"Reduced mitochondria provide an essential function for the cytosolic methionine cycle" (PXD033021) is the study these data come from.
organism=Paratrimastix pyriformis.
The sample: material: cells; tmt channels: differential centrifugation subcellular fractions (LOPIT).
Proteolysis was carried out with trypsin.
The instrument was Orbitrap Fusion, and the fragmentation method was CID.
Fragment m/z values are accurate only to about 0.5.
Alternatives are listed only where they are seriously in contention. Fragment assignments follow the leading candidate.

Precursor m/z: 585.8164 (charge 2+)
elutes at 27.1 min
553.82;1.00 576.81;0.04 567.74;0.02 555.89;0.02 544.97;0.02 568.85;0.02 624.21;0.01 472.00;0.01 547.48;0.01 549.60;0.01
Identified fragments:
precursor-H2O++ 576.81
Candidates:
  (+229.16)-GISHPQM(+15.99)R, probability 0.60
  none of these, probability 0.40
Precursor neutral mass: 1169.618 Da